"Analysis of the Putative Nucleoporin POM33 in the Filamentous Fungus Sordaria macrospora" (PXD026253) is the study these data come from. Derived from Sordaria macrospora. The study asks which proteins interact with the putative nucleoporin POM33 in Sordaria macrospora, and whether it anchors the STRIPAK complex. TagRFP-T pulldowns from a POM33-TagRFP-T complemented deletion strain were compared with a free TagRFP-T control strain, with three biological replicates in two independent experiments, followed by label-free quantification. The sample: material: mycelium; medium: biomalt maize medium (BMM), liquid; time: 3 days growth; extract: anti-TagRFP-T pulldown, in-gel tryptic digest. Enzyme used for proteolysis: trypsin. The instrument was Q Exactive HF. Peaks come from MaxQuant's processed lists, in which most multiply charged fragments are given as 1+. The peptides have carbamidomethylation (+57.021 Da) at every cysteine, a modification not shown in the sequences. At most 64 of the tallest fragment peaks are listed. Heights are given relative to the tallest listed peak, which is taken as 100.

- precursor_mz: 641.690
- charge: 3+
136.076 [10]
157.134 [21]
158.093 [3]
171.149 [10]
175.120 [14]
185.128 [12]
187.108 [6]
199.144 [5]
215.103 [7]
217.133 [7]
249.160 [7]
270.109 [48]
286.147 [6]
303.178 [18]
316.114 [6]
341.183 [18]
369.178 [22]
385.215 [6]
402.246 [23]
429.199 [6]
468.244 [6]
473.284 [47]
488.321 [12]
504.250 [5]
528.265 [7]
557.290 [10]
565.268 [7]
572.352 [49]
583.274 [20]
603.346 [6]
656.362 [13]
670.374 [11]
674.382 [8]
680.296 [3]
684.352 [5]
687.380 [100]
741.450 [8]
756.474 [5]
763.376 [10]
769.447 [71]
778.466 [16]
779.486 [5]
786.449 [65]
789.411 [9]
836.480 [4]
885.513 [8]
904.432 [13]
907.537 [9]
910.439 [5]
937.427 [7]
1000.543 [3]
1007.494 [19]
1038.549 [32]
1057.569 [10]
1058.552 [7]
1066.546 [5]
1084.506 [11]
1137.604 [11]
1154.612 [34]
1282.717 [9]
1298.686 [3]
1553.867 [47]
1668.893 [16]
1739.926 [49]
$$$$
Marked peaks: [(175.120, "y1+ +R"), (303.178, "y3+ +GA"), (402.246, "y4+ +V"), (473.284, "y5+ +A"), (572.352, "y6+ +V"), (687.380, "y7+ +D"), (786.449, "y8+ +V"), (885.513, "y9+ +V"), (1000.543, "y10+ +D"), (1057.569, "y11+ +G"), (1154.612, "y12+ +P"), (557.290, "b5+"), (670.374, "b6+ +L"), (769.447, "b7+ +V"), (1038.549, "b10+ +PGD"), (1137.604, "b11+ +V"), (158.093, "y1-NH3+"), (385.215, "y4-NH3+"), (741.450, "a7+"), (171.149, "internal-VV-CO"), (187.108, "internal-DV-CO"), (199.144, "internal-VV"), (215.103, "internal-DV"), (270.109, "internal-PGD"), (316.114, "internal-AED"), (369.178, "internal-VPGD"), (429.199, "internal-AEDL"), (468.244, "internal-PGDVV"), (583.274, "internal-PGDVVD")]
Best hit: IKAEDLVPGDVVDVAVGAR
Assignment confidence: 0.99
Modified residues: none | Theoretical neutral mass: 1922.0473 Da | Share of listed intensity explained: 62% | From protein: Calcium-transporting ATPase (SMACR_04583, A0A8S8ZYZ3) | Organism: Sordaria macrospora | Neutral mass: 1922.048 Da